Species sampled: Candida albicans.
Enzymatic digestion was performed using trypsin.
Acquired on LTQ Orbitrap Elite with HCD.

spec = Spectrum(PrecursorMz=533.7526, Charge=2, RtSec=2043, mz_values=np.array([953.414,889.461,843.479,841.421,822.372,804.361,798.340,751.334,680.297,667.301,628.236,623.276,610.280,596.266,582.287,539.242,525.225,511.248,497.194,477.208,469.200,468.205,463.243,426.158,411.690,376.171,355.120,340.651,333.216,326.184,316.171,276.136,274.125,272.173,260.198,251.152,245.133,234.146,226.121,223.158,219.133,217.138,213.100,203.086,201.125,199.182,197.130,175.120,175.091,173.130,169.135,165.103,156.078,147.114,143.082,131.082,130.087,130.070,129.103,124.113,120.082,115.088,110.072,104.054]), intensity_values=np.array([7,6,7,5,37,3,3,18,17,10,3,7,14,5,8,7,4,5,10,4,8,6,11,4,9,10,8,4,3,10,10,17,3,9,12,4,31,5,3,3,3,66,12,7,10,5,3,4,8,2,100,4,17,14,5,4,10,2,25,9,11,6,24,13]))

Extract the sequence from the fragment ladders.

The uncharged mass of the precursor at m/z 533.7526 (2+) is 1065.491 Da.

Stepping through the y ions from the C-terminus, beginning from water plus a proton (19.018):
y1 156.078: +137.060 = H
y2 213.100: +57.022 = G
y3 326.184: +113.084 = L/I
y4 463.243: +137.059 = H
y5 623.276: +160.033 = C(+57.02)
y6 680.297: +57.021 = G
y7 751.334: +71.037 = A
y8 822.372: +71.038 = A
y9 953.414: +131.042 = M
What is left from the last y ion to MH+: 113.08 = L/I

Reading the b ions from the N-terminus, with a proton (1.007) as the start:
b2 245.133: +244.126 = maybe F + P, or L/I + M; order not shown
b3 316.171: +71.038 = A

The sequence assigned to this spectrum is LMAAGC(cam)HLGH, and its computed mass is 1065.485 Da. The masses do not tell L from I, so that choice is not read from the ladders.

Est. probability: 0.99
Matched peaks:
imm M 104.054
imm H 110.072
internal AA-CO 115.088
internal AA 143.082
y(1) 156.078
internal MA-CO 175.091
internal MA 203.086
y(2) 213.100
a(2) 217.138
internal HL-CO 223.158
b(2) 245.133
internal HL 251.152
internal MAA 274.125
b(3) 316.171
y(3) 326.184
y(6)²⁺ 340.651
internal GC(cam)H 355.120
y(7)²⁺ 376.171
y(8)²⁺ 411.690
internal AGC(cam)H 426.158
y(4) 463.243
internal GC(cam)HL 468.205
y(9)²⁺ 477.208
y(5) 623.276
y(6) 680.297
y(7) 751.334
y(8) 822.372
y(9) 953.414